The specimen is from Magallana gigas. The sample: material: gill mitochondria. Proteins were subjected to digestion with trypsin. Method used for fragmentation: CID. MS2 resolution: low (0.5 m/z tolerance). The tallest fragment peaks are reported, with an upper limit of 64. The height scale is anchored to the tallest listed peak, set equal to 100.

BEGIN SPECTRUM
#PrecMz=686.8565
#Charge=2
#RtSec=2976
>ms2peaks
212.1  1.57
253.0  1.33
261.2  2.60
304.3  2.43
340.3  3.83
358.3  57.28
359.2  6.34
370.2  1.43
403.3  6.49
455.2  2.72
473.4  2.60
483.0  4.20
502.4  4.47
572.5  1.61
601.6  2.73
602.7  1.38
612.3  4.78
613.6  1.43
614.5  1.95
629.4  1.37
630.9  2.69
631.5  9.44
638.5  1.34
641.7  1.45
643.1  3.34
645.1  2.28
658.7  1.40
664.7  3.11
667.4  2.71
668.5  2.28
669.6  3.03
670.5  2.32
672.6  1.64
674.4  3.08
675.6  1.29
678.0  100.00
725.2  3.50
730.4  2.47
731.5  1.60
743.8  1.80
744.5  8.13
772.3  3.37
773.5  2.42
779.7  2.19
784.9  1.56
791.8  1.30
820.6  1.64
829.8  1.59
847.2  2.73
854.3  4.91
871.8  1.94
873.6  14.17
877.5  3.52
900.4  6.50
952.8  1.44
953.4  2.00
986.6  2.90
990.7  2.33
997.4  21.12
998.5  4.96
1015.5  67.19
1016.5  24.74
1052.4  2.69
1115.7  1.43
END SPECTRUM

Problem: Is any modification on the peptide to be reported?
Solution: No, none to report.

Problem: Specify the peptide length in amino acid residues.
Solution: Residue count: 13.

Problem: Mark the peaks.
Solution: 261.2 = y3 | 340.3 = y4-H2O | 358.3 = y4 | 359.2 = y4+i | 455.2 = y5-H2O | 473.4 = y5 | 643.1 = b6 | 678.0 = parent-H2O^2 | 730.4 = y7 | 772.3 = b7 | 877.5 = y8 | 900.4 = b8 | 997.4 = b9-H2O | 1015.5 = b9 | 1016.5 = b9+i

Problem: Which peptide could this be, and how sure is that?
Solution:
* PAVDLFEKDPGGK - 0.90